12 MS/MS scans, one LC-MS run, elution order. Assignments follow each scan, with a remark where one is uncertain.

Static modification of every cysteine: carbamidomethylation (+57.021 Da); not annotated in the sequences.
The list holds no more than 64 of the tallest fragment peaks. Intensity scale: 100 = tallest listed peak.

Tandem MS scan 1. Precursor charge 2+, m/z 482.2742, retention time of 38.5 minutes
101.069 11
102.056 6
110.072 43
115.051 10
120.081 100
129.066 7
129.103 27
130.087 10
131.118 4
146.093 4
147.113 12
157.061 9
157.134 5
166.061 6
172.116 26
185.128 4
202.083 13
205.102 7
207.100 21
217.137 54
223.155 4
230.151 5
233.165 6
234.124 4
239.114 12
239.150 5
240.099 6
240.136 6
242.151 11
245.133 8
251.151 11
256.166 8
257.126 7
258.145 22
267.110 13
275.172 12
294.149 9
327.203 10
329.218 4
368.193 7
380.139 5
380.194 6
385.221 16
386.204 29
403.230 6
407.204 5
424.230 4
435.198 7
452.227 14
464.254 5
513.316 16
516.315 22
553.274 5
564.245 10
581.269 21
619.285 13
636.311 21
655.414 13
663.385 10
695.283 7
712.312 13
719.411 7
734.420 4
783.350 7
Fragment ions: 147.113 (y1 +K); 294.149 (y2 +M(ox)); 464.254 (y4 +AV); 719.411 (y7 +AAL); 245.133 (b2 +MI); 129.103 (y1-H2O); 130.087 (y1-NH3); 230.151 (y2-CH4SO); 329.218 (y3-CH4SO); 655.414 (y7-CH4SO); 217.137 (a2)
Assignment: MIAALAVM(ox)K (90%)
Probably mixed in: SNIHEMAFLQQK [z=3] - 202.083 (b2); 275.172 (y2); 403.230 (y3); 452.227 (b4); 516.315 (y4); 581.269 (b5); 663.385 (y5); 712.312 (b6); 734.420 (y6); 783.350 (b7)

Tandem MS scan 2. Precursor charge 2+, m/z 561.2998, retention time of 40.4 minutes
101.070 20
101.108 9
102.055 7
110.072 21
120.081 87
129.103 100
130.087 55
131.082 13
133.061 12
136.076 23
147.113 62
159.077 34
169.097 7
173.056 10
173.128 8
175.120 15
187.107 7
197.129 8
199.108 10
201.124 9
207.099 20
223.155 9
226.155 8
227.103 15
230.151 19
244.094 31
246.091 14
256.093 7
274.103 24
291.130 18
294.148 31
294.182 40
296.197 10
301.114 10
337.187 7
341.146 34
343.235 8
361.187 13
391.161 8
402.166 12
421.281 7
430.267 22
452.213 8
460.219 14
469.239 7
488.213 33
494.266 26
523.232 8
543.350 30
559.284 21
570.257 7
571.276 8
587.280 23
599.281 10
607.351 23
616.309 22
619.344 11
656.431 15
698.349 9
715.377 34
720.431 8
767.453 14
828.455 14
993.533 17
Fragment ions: 147.113 (y1 +K); 294.148 (y2 +M(ox)); 494.266 (y4 +SL); 607.351 (y5 +L); 720.431 (y6 +I); 159.077 (b2 +TG); 274.103 (b3 +D); 402.166 (b4 +Q); 828.455 (b8); 129.103 (y1-H2O); 130.087 (y1-NH3); 230.151 (y2-CH4SO); 343.235 (y3-CH4SO); 430.267 (y4-CH4SO); 543.350 (y5-CH4SO); 256.093 (b3-H2O); 131.082 (a2); 301.114 (int(GDQ)); 101.070 (Imm-Q); 101.108 (Imm-K)
Assignment: TGDQILSLM(ox)K (99%)

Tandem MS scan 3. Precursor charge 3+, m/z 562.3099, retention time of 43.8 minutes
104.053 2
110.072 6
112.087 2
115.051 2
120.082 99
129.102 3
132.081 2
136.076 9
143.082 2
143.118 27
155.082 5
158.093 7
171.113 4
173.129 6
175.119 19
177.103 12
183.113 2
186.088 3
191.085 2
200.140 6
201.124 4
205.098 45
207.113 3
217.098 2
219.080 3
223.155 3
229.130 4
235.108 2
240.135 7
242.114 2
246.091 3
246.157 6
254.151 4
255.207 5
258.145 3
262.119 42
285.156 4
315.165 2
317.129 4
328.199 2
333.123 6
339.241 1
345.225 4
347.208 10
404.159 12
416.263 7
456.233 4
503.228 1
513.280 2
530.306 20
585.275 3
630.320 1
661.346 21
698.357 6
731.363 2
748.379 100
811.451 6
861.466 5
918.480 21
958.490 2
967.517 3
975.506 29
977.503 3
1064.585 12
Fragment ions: 175.119 (y1 +R); 456.233 (y4 +SHG); 585.275 (y5 +E); 698.357 (y6 +L); 811.451 (y7 +I); 1064.585 (y10 +PGV); 201.124 (b2 +VT); 258.145 (b3 +G); 158.093 (y1-NH3); 183.113 (b2-H2O); 240.135 (b3-H2O); 173.129 (a2); 110.072 (Imm-H); 112.087 (Imm-R-NH3); 136.076 (Imm-Y)
Assignment: VTGTVYPGVILESHGR (90%)
Probably mixed in: FGGISMNAVAR [z=2] - 205.098 (b2); 246.157 (y2); 262.119 (b3); 345.225 (y3); 416.263 (y4); 530.306 (y5); 661.346 (y6); 748.379 (y7); 861.466 (y8); 918.480 (y9); 975.506 (y10)

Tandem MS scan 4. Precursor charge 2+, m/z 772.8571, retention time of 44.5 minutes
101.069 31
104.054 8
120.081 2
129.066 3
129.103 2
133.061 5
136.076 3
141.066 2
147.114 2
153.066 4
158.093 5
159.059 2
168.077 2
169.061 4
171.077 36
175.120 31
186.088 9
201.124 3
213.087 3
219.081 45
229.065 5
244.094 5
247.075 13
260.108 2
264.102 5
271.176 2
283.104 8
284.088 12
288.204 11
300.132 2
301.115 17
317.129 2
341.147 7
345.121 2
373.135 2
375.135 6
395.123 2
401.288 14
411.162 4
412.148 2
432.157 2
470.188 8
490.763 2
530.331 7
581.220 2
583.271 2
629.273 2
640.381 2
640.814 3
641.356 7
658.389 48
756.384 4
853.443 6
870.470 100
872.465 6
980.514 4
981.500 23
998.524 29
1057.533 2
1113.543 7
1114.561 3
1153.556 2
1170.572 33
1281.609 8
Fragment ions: 175.120 (y1 +R); 288.204 (y2 +L); 401.288 (y3 +L); 530.331 (y4 +E); 658.389 (y5 +Q); 870.470 (y7 +PD); 998.524 (y8 +Q); 1113.543 (y9 +D); 1170.572 (y10 +G); 247.075 (b2 +DM); 375.135 (b3 +Q); 432.157 (b4 +G); 158.093 (y1-NH3); 271.176 (y2-NH3); 640.381 (y5-H2O); 641.356 (y5-NH3); 756.384 (y6-NH3); 853.443 (y7-NH3); 980.514 (y8-H2O); 981.500 (y8-NH3); 490.763 (y8-H2O++); 1153.556 (y10-NH3); 1281.609 (y11-NH3); 640.814 (y11-H2O++); 229.065 (b2-H2O); 219.081 (a2); 186.088 (int(QG)); 213.087 (int(PD)); 244.094 (int(DQ)); 260.108 (int(MQ)); 301.115 (int(QGD)); 317.129 (int(MQG)); 341.147 (int(DQP)); 373.135 (int(DQE)); 470.188 (int(PDQE)); 583.271 (int(PDQEL)); 104.054 (Imm-M)
Assignment: DMQGDQPDQELLR (99%)

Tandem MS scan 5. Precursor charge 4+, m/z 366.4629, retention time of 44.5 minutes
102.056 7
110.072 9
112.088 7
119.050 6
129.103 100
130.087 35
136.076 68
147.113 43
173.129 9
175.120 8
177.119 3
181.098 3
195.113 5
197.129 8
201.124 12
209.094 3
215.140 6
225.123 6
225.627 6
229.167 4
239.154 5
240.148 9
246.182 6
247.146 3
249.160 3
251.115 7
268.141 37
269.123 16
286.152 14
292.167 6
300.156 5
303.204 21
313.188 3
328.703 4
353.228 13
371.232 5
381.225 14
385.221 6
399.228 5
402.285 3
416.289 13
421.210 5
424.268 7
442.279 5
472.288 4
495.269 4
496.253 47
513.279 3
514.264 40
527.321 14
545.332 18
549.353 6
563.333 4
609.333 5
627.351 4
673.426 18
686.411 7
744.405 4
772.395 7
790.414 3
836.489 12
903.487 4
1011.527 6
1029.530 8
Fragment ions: 147.113 (y1 +K); 246.182 (y2 +V); 303.204 (y3 +G); 416.289 (y4 +L); 545.332 (y5 +E); 673.426 (y6 +K); 836.489 (y7 +Y); 286.152 (b2 +ER); 514.264 (b4 +LD); 627.351 (b5 +I); 790.414 (b6 +Y); 609.333 (b10++); 129.103 (y1-H2O); 130.087 (y1-NH3); 527.321 (y5-H2O); 328.703 (y6-NH3++); 268.141 (b2-H2O); 269.123 (b2-NH3); 381.225 (b3-H2O); 496.253 (b4-H2O); 772.395 (b6-H2O); 1029.530 (b8-H2O); 102.056 (a1); 292.167 (int(YK)); 300.156 (int(ELG)); 371.232 (int(KEL)); 385.221 (int(RLD)); 399.228 (int(ELGV)); 421.210 (int(YKE)); 112.088 (Imm-R-NH3); 136.076 (Imm-Y)
Assignment: ERLDIYKELGVK (99%)

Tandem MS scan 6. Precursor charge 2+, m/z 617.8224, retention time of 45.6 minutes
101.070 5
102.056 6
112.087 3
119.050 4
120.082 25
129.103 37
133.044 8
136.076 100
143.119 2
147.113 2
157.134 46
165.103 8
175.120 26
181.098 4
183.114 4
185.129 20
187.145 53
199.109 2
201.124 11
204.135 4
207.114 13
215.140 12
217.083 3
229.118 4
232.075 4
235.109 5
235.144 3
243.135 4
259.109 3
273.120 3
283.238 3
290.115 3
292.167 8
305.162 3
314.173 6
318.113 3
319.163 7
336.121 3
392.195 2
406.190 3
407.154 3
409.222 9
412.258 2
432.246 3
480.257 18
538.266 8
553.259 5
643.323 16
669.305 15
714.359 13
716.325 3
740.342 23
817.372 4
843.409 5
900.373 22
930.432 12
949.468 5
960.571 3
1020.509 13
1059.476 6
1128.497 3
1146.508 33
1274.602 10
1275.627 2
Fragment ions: 147.113 (y1 +K); 204.135 (y2 +G); 319.163 (y3 +D); 432.246 (y4 +L); 949.468 (y9); 1020.509 (y10 +A); 215.140 (b2 +TI); 129.103 (y1-H2O); 187.145 (a2); 102.056 (Imm-E)
Assignment: TIASGEMLLDGK (90%)

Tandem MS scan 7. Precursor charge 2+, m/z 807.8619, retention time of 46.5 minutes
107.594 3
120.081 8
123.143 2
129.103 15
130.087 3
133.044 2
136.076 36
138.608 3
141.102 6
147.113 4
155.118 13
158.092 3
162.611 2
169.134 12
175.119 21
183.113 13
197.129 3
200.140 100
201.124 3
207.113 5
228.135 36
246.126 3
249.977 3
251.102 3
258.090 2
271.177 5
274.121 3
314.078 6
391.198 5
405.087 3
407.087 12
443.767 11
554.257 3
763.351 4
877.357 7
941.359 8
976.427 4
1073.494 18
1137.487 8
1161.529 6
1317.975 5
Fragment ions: 147.113 (y1 +K); 941.359 (y8); 1137.487 (y10 +PV); 228.135 (b2 +NI); 391.198 (b3 +Y); 129.103 (y1-H2O); 130.087 (y1-NH3); 1073.494 (y10-CH4SO); 200.140 (a2); 169.134 (int(PV-CO)); 197.129 (int(PV)); 251.102 (int(YS)); 136.076 (Imm-Y)
Assignment: NIYSPVDSM(ox)SGWDK (90%)

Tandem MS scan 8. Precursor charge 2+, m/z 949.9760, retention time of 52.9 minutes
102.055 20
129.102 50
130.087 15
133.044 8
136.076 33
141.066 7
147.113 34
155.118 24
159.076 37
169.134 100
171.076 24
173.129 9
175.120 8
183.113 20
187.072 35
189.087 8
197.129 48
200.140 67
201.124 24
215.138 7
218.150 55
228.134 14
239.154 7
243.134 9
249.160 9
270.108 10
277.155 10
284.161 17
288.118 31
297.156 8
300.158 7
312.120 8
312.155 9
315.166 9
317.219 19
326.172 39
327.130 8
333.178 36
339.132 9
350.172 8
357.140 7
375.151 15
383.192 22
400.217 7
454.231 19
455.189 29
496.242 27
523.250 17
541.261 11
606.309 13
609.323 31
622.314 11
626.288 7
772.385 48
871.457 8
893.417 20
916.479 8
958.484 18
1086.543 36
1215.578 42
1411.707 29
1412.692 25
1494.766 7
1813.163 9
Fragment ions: 147.113 (y1 +K); 218.150 (y2 +A); 333.178 (y3 +D); 496.242 (y4 +Y); 609.323 (y5 +L); 772.385 (y6 +Y); 871.457 (y7 +V); 958.484 (y8 +S); 1086.543 (y10 +GA); 1215.578 (y11 +E); 1411.707 (y13 +PV); 893.417 (y17++); 201.124 (b2 +LS); 129.102 (y1-H2O); 130.087 (y1-NH3); 200.140 (y2-H2O); 315.166 (y3-H2O); 183.113 (b2-H2O); 284.161 (b3-H2O); 173.129 (a2); 270.108 (int(TGE-H2O)); 288.118 (int(TGE)); 326.172 (int(EPV)); 350.172 (int(SVY)); 375.151 (int(STGE)); 383.192 (int(GEPV)); 454.231 (int(PVEGA)); 541.261 (int(PVEGAS)); 102.055 (Imm-E); 136.076 (Imm-Y)
Assignment: LSTGEPVEGASVYLYDAK (99%)

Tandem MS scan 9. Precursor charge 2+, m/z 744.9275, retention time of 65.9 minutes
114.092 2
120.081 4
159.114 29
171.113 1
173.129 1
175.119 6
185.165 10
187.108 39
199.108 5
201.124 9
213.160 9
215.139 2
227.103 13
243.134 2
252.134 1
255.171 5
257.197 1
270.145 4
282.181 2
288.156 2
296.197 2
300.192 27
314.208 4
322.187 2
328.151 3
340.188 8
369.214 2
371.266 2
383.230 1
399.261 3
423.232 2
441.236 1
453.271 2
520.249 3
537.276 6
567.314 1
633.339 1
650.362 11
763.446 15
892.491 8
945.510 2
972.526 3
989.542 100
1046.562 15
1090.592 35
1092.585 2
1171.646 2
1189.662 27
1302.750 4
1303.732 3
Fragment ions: 175.119 (y1 +R); 322.187 (y2 +F); 423.232 (y3 +T); 537.276 (y4 +N); 650.362 (y5 +L); 763.446 (y6 +I); 892.491 (y7 +E); 989.542 (y8 +P); 1090.592 (y9 +T); 1189.662 (y10 +V); 1302.750 (y11 +I); 187.108 (b2 +SV); 300.192 (b3 +I); 399.261 (b4 +V); 520.249 (y4-NH3); 633.339 (y5-NH3); 972.526 (y8-NH3); 1171.646 (y10-H2O); 282.181 (b3-H2O); 159.114 (a2); 371.266 (a4); 171.113 (int(TP-CO)); 173.129 (int(VT-CO)); 185.165 (int(VI-CO)); 199.108 (int(TP)); 201.124 (int(VT)); 213.160 (int(VI)); 215.139 (int(EI-CO)); 227.103 (int(PE)); 243.134 (int(EI)); 296.197 (int(IVT-H2O)); 314.208 (int(IVT)); 328.151 (int(TPE)); 340.188 (int(PEI)); 441.236 (int(TPEI)); 453.271 (int(PEIL)); 567.314 (int(PEILN)); 120.081 (Imm-F)
Assignment: SVIVTPEILNTFR (99%)

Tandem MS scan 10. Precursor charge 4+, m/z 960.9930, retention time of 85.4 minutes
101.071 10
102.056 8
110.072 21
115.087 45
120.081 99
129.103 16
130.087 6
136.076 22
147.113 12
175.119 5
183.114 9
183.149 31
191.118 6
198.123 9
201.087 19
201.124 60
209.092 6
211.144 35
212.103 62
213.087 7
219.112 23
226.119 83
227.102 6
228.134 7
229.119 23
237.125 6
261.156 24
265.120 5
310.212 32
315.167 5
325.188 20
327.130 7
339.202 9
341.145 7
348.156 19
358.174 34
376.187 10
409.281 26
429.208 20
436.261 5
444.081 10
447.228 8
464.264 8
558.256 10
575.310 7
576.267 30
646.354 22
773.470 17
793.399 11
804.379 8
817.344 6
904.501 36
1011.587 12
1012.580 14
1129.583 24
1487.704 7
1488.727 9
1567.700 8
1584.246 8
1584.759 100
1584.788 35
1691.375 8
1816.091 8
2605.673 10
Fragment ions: 147.113 (y1 +K); 261.156 (y2 +N); 646.354 (y6); 1584.759 (y14); 229.119 (b2 +EV); 376.187 (b3 +F); 447.228 (b4 +A); 576.267 (b5 +E); 804.379 (b7 +LD); 129.103 (y1-H2O); 130.087 (y1-NH3); 315.167 (y6-NH3++); 358.174 (b3-H2O); 558.256 (b5-H2O); 102.056 (a1); 201.124 (a2); 183.149 (int(LP-CO)); 191.118 (int(FA-CO)); 198.123 (int(PQ-CO)); 201.087 (int(AE)); 211.144 (int(LP)); 212.103 (int(PN)); 213.087 (int(DP)); 219.112 (int(FA)); 226.119 (int(PQ)); 228.134 (int(NL)); 237.125 (int(TY-CO)); 265.120 (int(TY)); 310.212 (int(PIV)); 325.188 (int(PNL)); 327.130 (int(DPN)); 339.202 (int(LPQ)); 348.156 (int(FAE)); 409.281 (int(PIVV)); 429.208 (int(NSLN)); 464.264 (int(VVQH)); 101.071 (Imm-Q); 110.072 (Imm-H); 120.081 (Imm-F); 136.076 (Imm-Y)
Assignment: EVFAELDPNLPQPIVVVQHMPPGFTYEFANSLNK (90%)

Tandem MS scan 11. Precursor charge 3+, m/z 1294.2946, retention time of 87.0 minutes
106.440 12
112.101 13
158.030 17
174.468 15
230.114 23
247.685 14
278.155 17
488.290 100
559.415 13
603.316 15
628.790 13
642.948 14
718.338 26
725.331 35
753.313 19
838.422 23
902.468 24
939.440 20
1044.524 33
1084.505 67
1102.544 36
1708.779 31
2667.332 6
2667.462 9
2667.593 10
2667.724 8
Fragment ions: 278.155 (y2 +MK); 488.290 (y4 +PL); 603.316 (y5 +D); 718.338 (y6 +D); 902.468 (y8 +LA); 1044.524 (y10 +AA); 725.331 (b7); 838.422 (b8 +I); 1102.544 (b10 +TY); 1084.505 (b10-H2O); 230.114 (int(TQ))
Assignment: TGGMIQHITYPDDFMSQQETTITQIAALADDPLMK (90%)

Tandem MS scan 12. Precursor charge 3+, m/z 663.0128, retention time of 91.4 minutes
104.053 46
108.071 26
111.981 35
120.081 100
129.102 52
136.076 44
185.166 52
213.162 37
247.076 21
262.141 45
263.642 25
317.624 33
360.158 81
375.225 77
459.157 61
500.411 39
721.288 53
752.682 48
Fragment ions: 262.141 (y2 +DK); 375.225 (y3 +L); 213.162 (b2 +VI); 129.102 (y1-H2O); 185.166 (a2); 360.158 (int(IMD)); 459.157 (int(PMDD)); 104.053 (Imm-M)
Assignment: VINPMDDIEIMDLLLDK (60%)

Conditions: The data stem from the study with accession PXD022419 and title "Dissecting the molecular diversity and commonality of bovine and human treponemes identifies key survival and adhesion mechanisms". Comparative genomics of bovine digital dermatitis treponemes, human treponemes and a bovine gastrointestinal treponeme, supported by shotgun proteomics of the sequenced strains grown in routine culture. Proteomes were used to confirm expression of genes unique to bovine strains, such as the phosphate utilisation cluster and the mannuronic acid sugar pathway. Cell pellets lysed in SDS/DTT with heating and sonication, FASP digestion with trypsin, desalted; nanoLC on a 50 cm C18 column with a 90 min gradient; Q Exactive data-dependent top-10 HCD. Experimental condition: material: cell pellet. Digested with trypsin. Which instrument? Q Exactive.